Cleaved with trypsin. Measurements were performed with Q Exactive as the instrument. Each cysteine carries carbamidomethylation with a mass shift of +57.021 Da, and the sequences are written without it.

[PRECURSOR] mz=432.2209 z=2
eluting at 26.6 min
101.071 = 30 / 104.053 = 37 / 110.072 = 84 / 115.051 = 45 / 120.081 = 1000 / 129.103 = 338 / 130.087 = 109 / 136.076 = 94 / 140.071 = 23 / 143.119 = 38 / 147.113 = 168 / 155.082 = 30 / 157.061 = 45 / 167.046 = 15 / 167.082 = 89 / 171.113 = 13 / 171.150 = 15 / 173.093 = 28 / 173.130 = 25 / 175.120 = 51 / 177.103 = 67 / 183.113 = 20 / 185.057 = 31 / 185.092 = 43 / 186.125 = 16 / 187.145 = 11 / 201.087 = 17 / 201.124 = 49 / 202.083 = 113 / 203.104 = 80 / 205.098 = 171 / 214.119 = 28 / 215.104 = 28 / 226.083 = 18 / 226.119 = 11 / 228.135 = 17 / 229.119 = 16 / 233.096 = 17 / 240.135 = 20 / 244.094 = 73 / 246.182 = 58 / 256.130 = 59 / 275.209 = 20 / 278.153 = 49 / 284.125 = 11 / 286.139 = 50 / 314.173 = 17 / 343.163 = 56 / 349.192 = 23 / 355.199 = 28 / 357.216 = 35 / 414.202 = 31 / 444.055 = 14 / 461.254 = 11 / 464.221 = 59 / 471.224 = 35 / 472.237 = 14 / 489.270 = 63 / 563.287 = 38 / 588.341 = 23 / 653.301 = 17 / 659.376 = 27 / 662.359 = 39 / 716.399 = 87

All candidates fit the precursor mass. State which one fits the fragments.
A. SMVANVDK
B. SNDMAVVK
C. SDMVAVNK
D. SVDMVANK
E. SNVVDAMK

Selected: E, SNVVDAMK. Tally of matched b and y ions: 1 for A, 4 for B, 1 for C, 1 for D and 7 for E.

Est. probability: 0.99
Ion assignments:
104.053  immonium M
129.103  y1-H2O+
130.087  y1-NH3+
147.113  y1+
185.057  b2-NH3+
202.083  b2+
278.153  y2+
284.125  b3-NH3+
349.192  y3+
464.221  y4+
563.287  y5+
662.359  y6+